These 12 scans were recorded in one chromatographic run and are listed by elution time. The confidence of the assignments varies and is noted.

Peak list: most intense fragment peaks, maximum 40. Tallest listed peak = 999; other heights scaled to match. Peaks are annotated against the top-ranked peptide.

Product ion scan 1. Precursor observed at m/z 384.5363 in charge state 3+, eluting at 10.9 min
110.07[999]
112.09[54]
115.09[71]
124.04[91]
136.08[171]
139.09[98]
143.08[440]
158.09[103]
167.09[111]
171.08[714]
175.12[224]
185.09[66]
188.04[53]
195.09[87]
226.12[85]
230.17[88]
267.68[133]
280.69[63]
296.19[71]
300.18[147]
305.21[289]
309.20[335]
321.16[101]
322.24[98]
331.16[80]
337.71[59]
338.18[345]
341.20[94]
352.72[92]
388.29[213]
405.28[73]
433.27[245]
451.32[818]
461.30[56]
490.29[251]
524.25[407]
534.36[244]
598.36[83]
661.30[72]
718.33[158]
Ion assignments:
175.12: y1 +R
338.18: y2 +Y
524.25: y4 +GE
661.30: y5 +H
331.16: y5^2
718.33: y6 +G
433.27: b1 +(+304.21)-Q
490.29: b2 +G
158.09: y1-NH3
321.16: y2-NH3
405.28: a1
167.09: GH-CO internal
195.09: GH internal
110.07: H immonium
112.09: R-NH3 immonium
136.08: Y immonium
305.21: intact tag
Matches: {"(+304.21)-QGHGEYR with an M+1 precursor": 0.99}
Modifications: a TMTpro tag on the N-terminus
Theoretical neutral mass: 1149.5852 Da
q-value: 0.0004

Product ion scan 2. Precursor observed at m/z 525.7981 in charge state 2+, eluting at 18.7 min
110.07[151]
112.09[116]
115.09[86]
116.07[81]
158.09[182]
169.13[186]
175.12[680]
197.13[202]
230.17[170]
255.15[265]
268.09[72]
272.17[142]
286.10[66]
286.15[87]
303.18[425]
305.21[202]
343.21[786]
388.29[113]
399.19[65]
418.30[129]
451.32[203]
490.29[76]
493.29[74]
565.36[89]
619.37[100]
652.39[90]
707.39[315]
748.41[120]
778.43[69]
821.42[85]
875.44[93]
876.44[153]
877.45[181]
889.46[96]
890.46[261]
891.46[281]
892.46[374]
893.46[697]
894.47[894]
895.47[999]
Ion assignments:
175.12: y1 +R
272.17: y2 +P
343.21: y3 +A
493.29: b2 +(+304.21)-ST
707.39: b4 +VD
778.43: b5 +A
158.09: y1-NH3
255.15: y2-NH3
112.09: R-NH3 immonium
305.21: intact tag
Matches: {"(+304.21)-STVDAPR with an M+1 precursor": 0.95}
Modifications: a TMTpro tag on the N-terminus
Theoretical neutral mass: 1048.5838 Da
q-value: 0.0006

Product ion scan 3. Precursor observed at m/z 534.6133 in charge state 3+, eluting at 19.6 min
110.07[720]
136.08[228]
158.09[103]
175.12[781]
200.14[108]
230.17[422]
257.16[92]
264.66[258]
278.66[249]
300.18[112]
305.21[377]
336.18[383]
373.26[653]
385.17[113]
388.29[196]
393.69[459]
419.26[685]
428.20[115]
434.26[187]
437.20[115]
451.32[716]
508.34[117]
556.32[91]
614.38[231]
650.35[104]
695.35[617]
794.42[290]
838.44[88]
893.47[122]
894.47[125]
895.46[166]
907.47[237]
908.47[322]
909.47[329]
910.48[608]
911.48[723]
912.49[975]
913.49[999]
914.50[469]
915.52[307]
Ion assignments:
451.32: y1 +K(+304.21)
614.38: y2 +Y
419.26: b1 +(+304.21)-N
556.32: b2 +H
278.66: b2^2
336.18: b3^2 +D
393.69: b4^2 +D
437.20: b5^2 +S
385.17: b4-NH3^2
428.20: b5-H2O^2
110.07: H immonium
136.08: Y immonium
305.21: intact tag
Matches: {"(+304.21)-NHDDSNYK(+304.21) with an M+1 precursor": 0.99}
Modifications: a TMTpro tag on the N-terminus and a TMTpro tag on K8
Theoretical neutral mass: 1599.8138 Da
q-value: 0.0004

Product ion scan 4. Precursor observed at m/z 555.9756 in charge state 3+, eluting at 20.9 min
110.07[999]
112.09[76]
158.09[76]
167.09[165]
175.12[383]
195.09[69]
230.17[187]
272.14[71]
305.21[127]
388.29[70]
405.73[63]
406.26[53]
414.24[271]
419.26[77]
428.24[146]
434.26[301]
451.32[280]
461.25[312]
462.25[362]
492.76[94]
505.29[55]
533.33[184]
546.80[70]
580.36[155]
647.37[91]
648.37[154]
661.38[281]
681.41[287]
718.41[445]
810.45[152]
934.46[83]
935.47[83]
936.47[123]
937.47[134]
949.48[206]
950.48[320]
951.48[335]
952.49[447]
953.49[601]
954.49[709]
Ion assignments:
451.32: y1 +K(+304.21)
580.36: y2 +E
681.41: y3 +T
810.45: y4 +E
434.26: b1 +(+304.21)-E
533.33: b2 +V
661.38: b3 +Q
718.41: b4 +G
428.24: b5^2 +H
492.76: b6^2 +E
406.26: a1
110.07: H immonium
305.21: intact tag
Matches: {"(+304.21)-EVQGHETEK(+304.21) with an M+1 precursor": 0.99}
Modifications: a TMTpro tag on the N-terminus and a TMTpro tag on K9
Theoretical neutral mass: 1663.9026 Da
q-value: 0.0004

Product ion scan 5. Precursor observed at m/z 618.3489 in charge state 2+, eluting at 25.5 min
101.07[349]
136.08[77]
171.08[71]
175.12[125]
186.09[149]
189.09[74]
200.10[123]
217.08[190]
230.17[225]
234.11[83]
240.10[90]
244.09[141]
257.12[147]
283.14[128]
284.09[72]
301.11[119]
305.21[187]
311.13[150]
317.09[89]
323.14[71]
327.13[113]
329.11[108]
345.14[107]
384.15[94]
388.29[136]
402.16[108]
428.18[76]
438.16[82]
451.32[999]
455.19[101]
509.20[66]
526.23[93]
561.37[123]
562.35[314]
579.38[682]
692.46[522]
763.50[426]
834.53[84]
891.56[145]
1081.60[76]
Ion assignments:
451.32: y1 +K(+304.21)
579.38: y2 +Q
692.46: y3 +L
763.50: y4 +A
834.53: y5 +A
891.56: y6 +G
217.08: b2 +TD
345.14: b3 +Q
402.16: b4 +G
561.37: y2-H2O
562.35: y2-NH3
327.13: b3-H2O
384.15: b4-H2O
455.19: b5-H2O
526.23: b6-H2O
189.09: a2
186.09: QG internal
200.10: GAA internal
244.09: DQ internal
257.12: QGA internal
301.11: DQG internal
101.07: Q immonium
305.21: intact tag
Matches: {"TDQGAALQK(+304.21)": 0.99}
Modifications: a TMTpro tag on K9
Theoretical neutral mass: 1234.6842 Da
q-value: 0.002

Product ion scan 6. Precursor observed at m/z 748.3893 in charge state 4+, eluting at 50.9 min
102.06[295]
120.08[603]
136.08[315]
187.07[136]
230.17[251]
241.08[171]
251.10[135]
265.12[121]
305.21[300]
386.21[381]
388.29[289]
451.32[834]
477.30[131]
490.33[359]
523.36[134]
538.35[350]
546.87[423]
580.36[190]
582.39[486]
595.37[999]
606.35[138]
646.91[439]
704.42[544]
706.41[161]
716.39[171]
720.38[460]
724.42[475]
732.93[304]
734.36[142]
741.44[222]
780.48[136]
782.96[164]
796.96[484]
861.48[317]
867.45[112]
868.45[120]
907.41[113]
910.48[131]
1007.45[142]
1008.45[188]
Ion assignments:
451.32: y1 +K(+304.21)
538.35: y2 +S
595.37: y3 +G
724.42: y4 +E
910.48: y6 +GE
490.33: b3^2 +(+304.21)-K(+304.21)LE
546.87: b4^2 +I
582.39: b5^2 +A
646.91: b6^2 +E
704.42: b7^2 +D
732.93: b8^2 +G
796.96: b9^2 +Q
861.48: b10^2 +E
706.41: y4-H2O
187.07: GE internal
102.06: E immonium
305.21: intact tag
Matches: {"(+304.21)-K(+304.21)LEIAEDGQEENDGEEGSK(+304.21) with an M+1 precursor": 0.65, "(+304.21)-K(+304.21)LEIAEDGQEEN(+0.98)DGEEGSK(+304.21)": 0.30}
The extra dalton could be deamidation or an isotope peak.

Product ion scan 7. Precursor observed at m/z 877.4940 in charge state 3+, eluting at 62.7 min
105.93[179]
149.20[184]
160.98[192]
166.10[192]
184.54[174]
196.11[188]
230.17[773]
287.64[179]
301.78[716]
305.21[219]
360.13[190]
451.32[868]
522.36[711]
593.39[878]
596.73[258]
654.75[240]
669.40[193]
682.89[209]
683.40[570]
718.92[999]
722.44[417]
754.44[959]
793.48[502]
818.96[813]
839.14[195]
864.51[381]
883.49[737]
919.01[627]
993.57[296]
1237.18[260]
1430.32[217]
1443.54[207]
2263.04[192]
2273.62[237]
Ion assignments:
451.32: y1 +K(+304.21)
522.36: y2 +A
593.39: y3 +A
722.44: y4 +E
793.48: y5 +A
864.51: y6 +A
993.57: y7 +E
683.40: b6^2
718.92: b7^2 +A
754.44: b8^2 +A
818.96: b9^2 +E
883.49: b10^2 +E
919.01: b11^2 +A
305.21: intact tag
Matches: {"(+304.21)-K(+304.21)LQEEEAAEEAAEAAK(+304.21) with an M+1 precursor": 0.99}
Modifications: a TMTpro tag on the N-terminus, a TMTpro tag on K1 and a TMTpro tag on K16
Theoretical neutral mass: 2628.4428 Da
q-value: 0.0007

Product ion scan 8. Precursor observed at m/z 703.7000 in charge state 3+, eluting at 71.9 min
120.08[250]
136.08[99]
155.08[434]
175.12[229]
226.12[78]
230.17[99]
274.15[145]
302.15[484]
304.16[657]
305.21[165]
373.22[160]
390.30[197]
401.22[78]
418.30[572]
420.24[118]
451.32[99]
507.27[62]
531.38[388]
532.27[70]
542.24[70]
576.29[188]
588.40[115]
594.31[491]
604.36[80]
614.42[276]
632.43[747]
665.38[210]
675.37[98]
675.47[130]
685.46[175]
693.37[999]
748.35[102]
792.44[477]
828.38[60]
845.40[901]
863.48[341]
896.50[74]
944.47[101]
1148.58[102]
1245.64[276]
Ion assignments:
175.12: y1 +R
304.16: y2 +E
532.27: y4 +LD
748.35: y6 +SE
845.40: y7 +P
944.47: y8 +V
420.24: b1 +(+304.21)-D
507.27: b2 +S
594.31: b3 +S
693.37: b4 +V
792.44: b5 +V
863.48: b6 +A
828.38: y7-NH3
576.29: b3-H2O
675.37: b4-H2O
665.38: a4
155.08: PG internal
226.12: APG internal
302.15: PGF internal
401.22: PGFV internal
542.24: PSELD internal
120.08: F immonium
305.21: intact tag
Matches: {"(+304.21)-DSSVVAPGFVPSELDER with an M+1 precursor": 0.99}
Modifications: a TMTpro tag on the N-terminus
Theoretical neutral mass: 2107.0758 Da
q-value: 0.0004

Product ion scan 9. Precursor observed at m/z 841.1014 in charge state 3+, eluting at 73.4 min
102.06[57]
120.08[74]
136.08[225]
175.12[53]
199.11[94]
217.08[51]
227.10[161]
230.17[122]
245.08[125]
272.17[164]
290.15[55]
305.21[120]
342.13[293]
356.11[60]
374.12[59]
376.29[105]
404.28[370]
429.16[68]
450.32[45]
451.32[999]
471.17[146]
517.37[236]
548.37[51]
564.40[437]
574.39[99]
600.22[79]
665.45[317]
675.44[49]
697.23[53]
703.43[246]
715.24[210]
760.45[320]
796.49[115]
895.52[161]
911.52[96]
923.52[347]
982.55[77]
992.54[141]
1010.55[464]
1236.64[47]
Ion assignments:
451.32: y1 +K(+304.21)
564.40: y2 +I
665.45: y3 +T
796.49: y4 +M
911.52: y5 +D
404.28: b1 +(+304.21)-V
517.37: b2 +L
574.39: b3 +G
703.43: b4 +E
760.45: b5 +G
923.52: b6 +Y
1010.55: b7 +S
1236.64: b9 +PE
992.54: b7-H2O
376.29: a1
675.44: a4
895.52: a6
982.55: a7
199.11: PE-CO internal
217.08: ED-CO internal
227.10: PE internal
245.08: ED internal
342.13: PED internal
356.11: EDE-H2O internal
374.12: EDE internal
429.16: SPED internal
471.17: PEDE internal
600.22: PEDEE internal
715.24: PEDEED internal
102.06: E immonium
136.08: Y immonium
305.21: intact tag
Matches: {"(+304.21)-VLGEGYSPEDEEDMTIK(+304.21) with an M+1 precursor": 0.90}
Modifications: a TMTpro tag on the N-terminus and a TMTpro tag on K17
Theoretical neutral mass: 2519.2598 Da
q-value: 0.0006

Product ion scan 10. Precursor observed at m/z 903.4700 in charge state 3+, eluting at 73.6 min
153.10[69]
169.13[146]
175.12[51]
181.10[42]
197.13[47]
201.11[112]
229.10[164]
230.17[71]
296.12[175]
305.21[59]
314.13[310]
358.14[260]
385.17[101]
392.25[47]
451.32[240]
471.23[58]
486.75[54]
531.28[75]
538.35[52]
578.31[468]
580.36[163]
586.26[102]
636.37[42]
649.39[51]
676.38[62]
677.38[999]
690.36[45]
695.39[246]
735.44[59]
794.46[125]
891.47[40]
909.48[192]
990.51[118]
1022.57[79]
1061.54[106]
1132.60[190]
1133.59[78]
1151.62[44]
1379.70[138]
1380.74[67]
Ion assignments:
451.32: y1 +K(+304.21)
580.36: y2 +E
695.39: y3 +D
794.46: y4 +V
909.48: y5 +D
1022.57: y6 +I
1151.62: y7 +E
1379.70: y9 +PM
690.36: y9^2
392.25: b1 +(+304.21)-S
578.31: b3 +AD
677.38: b4 +V
990.51: b7 +PTD
1061.54: b8 +A
891.47: y5-H2O
649.39: a4
169.13: VP-CO internal
197.13: VP internal
201.11: PM-CO internal
229.10: PM internal
296.12: PTD-H2O internal
314.13: PTD internal
358.14: PME internal
385.17: PTDA internal
471.23: PMEI internal
586.26: PMEID internal
305.21: intact tag
Matches: {"(+304.21)-SADVPTDAAPVPMEIDVDEK(+304.21) with an M+1 precursor": 0.99}
Modifications: a TMTpro tag on the N-terminus and a TMTpro tag on K20
Theoretical neutral mass: 2706.3919 Da
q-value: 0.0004

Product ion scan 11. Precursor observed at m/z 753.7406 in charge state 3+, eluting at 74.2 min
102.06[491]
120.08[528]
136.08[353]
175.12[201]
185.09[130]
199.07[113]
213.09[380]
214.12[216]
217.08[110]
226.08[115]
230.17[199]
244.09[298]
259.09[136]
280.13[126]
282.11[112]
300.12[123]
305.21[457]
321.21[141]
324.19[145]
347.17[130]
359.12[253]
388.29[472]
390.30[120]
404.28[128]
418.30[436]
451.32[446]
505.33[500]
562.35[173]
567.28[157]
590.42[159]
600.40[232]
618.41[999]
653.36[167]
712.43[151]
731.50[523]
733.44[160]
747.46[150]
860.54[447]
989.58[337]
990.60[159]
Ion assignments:
451.32: y1 +K(+304.21)
712.43: y3 +NF
418.30: b1 +(+304.21)-I
505.33: b2 +S
618.41: b3 +I
731.50: b4 +I
860.54: b5 +E
989.58: b6 +E
600.40: b3-H2O
390.30: a1
590.42: a3
185.09: PD-CO internal
199.07: SE-H2O internal
213.09: PD internal
217.08: SE internal
226.08: EN-H2O internal
244.09: EN internal
259.09: EE internal
282.11: PDS-H2O internal
300.12: PDS internal
102.06: E immonium
120.08: F immonium
305.21: intact tag
Matches: {"(+304.21)-ISIIEEPDSEENFK(+304.21) with an M+1 precursor": 0.75, "(+304.21)-ISIIEEPDSEEK(+304.21)FN with an M+1 precursor": 0.15}
The evidence is split between these peptides.

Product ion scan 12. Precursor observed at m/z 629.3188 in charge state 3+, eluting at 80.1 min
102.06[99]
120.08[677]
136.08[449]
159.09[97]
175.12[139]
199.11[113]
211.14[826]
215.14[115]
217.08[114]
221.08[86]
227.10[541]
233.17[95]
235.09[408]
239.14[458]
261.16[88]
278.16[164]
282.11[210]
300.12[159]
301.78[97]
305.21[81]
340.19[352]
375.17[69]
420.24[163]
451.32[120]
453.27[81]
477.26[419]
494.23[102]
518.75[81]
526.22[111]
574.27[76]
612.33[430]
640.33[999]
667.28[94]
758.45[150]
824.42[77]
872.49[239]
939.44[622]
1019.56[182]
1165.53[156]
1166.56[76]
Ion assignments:
235.09: y2 +TD
420.24: b1 +(+304.21)-D
477.26: b2 +G
640.33: b3 +Y
824.42: b5 +PS
939.44: b6 +D
1165.53: b8 +PE
217.08: y2-H2O
612.33: a3
199.11: PE-CO internal
215.14: LT internal
227.10: PE internal
233.17: IF-CO internal
261.16: IF internal
282.11: PSD-H2O internal
300.12: PSD internal
340.19: PEL internal
453.27: PELI internal
526.22: PSDPE internal
102.06: E immonium
120.08: F immonium
136.08: Y immonium
305.21: intact tag
Matches: {"(+304.21)-DGYPSDPELIFLTD": 0.99}
Modifications: a TMTpro tag on the N-terminus
Theoretical neutral mass: 1884.9318 Da
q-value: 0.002
Peptide ends: one end was not made by the enzyme

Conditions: Species: Arabidopsis thaliana. Conditions of this sample: material: seedlings; medium: MS solid medium. Enzyme used for proteolysis: trypsin. How were the spectra acquired? On Q Exactive HF, using HCD.